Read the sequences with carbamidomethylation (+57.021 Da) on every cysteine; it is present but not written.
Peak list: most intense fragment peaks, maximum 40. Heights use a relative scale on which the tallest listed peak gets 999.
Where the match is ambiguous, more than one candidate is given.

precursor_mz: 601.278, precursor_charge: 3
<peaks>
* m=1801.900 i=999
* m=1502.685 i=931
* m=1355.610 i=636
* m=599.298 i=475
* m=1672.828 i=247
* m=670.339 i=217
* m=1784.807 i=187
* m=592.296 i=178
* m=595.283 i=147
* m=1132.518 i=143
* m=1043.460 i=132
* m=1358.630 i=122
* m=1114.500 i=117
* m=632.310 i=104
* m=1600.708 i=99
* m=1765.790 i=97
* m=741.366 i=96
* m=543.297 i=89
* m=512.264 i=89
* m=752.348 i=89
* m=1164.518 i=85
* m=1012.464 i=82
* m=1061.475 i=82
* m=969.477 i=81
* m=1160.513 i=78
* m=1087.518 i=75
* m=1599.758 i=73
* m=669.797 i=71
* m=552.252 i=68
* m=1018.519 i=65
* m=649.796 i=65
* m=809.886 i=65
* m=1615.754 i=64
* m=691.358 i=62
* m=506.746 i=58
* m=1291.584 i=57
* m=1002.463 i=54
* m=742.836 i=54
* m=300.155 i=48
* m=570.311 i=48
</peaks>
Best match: EGLFGDRDGNAASAEHR [99%]
Modified residues: none
Intensity explained: 54%
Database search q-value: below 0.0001
Order not fixed by the main ion series: E1-G2, R7-N10, A14-R17
Interpreted peaks:
mz,ion
300.155,b3
512.264,y4
592.296,y11 2+
595.283,precursor-H2O 3+
599.298,y5
649.796,y12 2+
669.797,y13-NH3 2+
670.339,y6
741.366,y7
742.836,y14-H2O 2+
1043.460,b10-H2O
1061.475,b10
1114.500,b11-H2O
1132.518,b11
1355.610,y13
1502.685,y14
1615.754,y15

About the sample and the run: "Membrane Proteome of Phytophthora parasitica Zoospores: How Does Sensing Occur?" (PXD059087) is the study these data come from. Taxonomy: Phytophthora nicotianae. Experimental condition: material: zoospore flagella membrane fraction; time: zoospore stage; medium: V8 liquid medium, then 2% water agar for 7 days, zoospores released in water; extract: membrane-enriched (Mem-PER), SDS-PAGE gel band in-gel tryptic digest. The digest was prepared with trypsin. Acquisition instrument: timsTOF Pro.